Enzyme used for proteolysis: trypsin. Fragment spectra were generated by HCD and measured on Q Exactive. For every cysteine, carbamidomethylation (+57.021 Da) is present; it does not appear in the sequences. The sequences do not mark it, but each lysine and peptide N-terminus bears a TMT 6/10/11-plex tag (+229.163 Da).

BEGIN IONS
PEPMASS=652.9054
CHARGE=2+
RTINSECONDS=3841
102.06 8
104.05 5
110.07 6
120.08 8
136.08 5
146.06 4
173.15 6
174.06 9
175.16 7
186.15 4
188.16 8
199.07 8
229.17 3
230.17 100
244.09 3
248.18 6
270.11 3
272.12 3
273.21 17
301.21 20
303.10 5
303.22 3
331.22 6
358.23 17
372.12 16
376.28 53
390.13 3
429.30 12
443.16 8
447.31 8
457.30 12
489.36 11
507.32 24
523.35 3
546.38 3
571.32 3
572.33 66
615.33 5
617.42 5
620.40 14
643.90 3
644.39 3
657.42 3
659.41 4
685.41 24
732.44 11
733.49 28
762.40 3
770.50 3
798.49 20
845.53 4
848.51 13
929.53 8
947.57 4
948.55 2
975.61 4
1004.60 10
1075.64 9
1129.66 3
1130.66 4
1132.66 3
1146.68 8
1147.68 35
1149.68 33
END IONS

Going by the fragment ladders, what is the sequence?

The precursor ion (m/z 652.9054, charge 2+) has a neutral mass of 1303.796 Da.

We read the y series from the C-terminus, starting from water plus a proton (19.018):
y1 376.28: +357.26 = K(+229.16)
y2 507.32: +131.04 = M
y3 620.40: +113.08 = L/I
y4 733.49: +113.09 = L/I
y5 848.51: +115.02 = D
y 1004.60: +156.09 = a gap consistent with R, or G + V
Between the last y ion and the whole peptide (MH+): 300.20 = A with the terminal +229.16

b ions in order from the N-terminus, measured from a proton (1.007):
b1 301.21: +300.20 = A with the terminal +229.16
b2 358.23: +57.02 = G
b3 457.30: +99.07 = V
b4 572.33: +115.03 = D
b5 685.41: +113.08 = L/I
b6 798.49: +113.08 = L/I
b7 929.53: +131.04 = M
Subtract the last b ion from the whole peptide (MH+, less water): 357.26 = K(+229.16)

The matched sequence, AGVDLLMK, has a theoretical mass of 1303.794 Da. The ladders do not distinguish L from I.

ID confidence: confident
Interpreted peaks:
* 104.05 = M immonium
* 230.17 = tag ion
* 272.12 = int GVD
* 273.21 = a1
* 301.21 = b1
* 358.23 = b2
* 376.28 = y1
* 429.30 = a3
* 457.30 = b3
* 507.32 = y2
* 572.33 = b4
* 620.40 = y3
* 643.90 = p-H2O++
* 644.39 = p-NH3++
* 657.42 = a5
* 685.41 = b5
* 733.49 = y4
* 770.50 = a6
* 798.49 = b6
* 848.51 = y5
* 929.53 = b7
* 1004.60 = y7